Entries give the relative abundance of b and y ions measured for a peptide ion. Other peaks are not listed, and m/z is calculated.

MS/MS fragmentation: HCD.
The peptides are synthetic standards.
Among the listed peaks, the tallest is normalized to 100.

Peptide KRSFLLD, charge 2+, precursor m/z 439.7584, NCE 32
134.045 14 y1
247.129 20 y2
260.156 2 b4^2
285.203 3 b2
316.698 17 b5^2
372.235 2 b3
373.240 7 b6^2
519.304 19 b4
632.388 100 b5
745.472 9 b6
750.414 2 y6

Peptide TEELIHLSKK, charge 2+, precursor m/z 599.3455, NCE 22
147.113 59 y1
231.098 93 b2
275.208 20 y2
360.140 63 b3
362.240 35 y3
473.224 45 b4
475.324 24 y4
484.300 100 y8^2
526.293 13 b9^2
548.822 29 y9^2
586.308 19 b5
612.383 99 y5
723.367 27 b6
725.467 56 y6
836.451 32 b7
838.551 44 y7
923.483 18 b8
967.594 84 y8
1051.578 82 b9

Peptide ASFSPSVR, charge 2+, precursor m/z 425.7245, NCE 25
159.076 26 b2
175.119 6 y1
229.640 25 y4^2
273.156 5 y5^2
306.145 4 b3
346.690 8 y6^2
361.219 4 y3
393.177 8 b4
458.272 100 y4
545.304 83 y5
692.373 70 y6
779.405 10 y7

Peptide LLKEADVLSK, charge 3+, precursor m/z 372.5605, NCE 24
147.113 24 y1
174.118 4 y3^2
223.652 5 y4^2
227.175 10 b2
234.145 59 y2
278.179 2 b5^2
335.692 14 b6^2
347.229 70 y3
355.270 2 b3
385.226 2 b7^2
445.253 100 y8^2
446.297 29 y4
484.313 7 b4
501.795 87 y9^2
555.350 5 b5
561.324 13 y5
632.361 22 y6
670.377 44 b6
761.404 74 y7
769.445 14 b7
889.499 4 y8

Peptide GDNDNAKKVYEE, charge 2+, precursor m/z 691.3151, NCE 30
148.060 71 y1
173.056 20 b2
277.103 37 y2
287.099 12 b3
402.126 33 b4
440.166 59 y3
471.736 16 b9^2
490.756 29 y8^2
516.168 12 b5
548.269 14 y9^2
553.267 43 b10^2
587.206 29 b6
605.291 100 y10^2
617.789 73 b11^2
667.330 41 y5
795.425 45 y6
843.396 39 b8
866.462 37 y7
942.464 73 b9
980.505 24 y8
1105.527 45 b10

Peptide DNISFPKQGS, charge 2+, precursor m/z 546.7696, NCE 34
106.050 4 y1
163.071 3 y2
230.077 100 b2
291.130 11 y3
332.177 2 y6^2
343.161 10 b3
419.225 11 y4
430.193 4 b4
516.278 81 y5
663.346 17 y6
750.378 22 y7
863.462 4 y8

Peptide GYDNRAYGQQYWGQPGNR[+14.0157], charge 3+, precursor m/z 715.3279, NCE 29
189.135 3 y1
221.092 3 b2
229.130 11 y4^2
360.199 5 y3
414.709 4 y7^2
457.252 79 y4
513.225 6 b9^2
577.255 17 b10^2
585.310 11 y5
606.263 5 b5
642.332 100 y6
658.786 13 b11^2
677.300 8 b6
751.826 9 b12^2
780.337 6 b13^2
828.411 68 y7
840.363 19 b7
844.366 1 b14^2
897.385 9 b8
904.932 2 y15^2
962.446 6 y16^2
991.474 27 y8
1025.443 20 b9
1119.533 4 y9
1153.502 24 b10
1316.565 25 b11
1559.666 1 b13
1687.725 1 b14

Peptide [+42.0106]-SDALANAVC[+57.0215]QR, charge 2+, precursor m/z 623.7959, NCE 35
175.119 45 y1
245.077 11 b2
303.178 7 y2
316.114 100 b3
429.198 21 b4
463.208 23 y3
500.235 7 b5
562.277 24 y4
633.314 23 y5
685.315 10 b7
747.357 45 y6
818.394 70 y7
931.478 17 y8

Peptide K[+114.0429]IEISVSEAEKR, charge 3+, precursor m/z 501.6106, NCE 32
175.119 14 y1
252.150 8 y4^2
303.214 16 y2
316.672 4 y5^2
356.229 10 b2
360.188 36 y6^2
409.722 9 y7^2
432.257 15 y3
436.248 2 b7^2
453.238 17 y8^2
485.272 12 b3
503.294 41 y4
509.780 12 y9^2
574.301 42 y10^2
598.356 12 b4
630.843 17 y11^2
632.336 32 y5
685.388 29 b5
719.368 100 y6
784.456 4 b6
818.437 15 y7
905.469 34 y8
1018.553 7 y9
1147.595 5 y10

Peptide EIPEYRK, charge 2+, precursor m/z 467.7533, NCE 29
243.134 6 b2
346.690 100 y5^2
403.232 1 y6^2
466.277 14 y3
595.320 11 y4
692.373 74 y5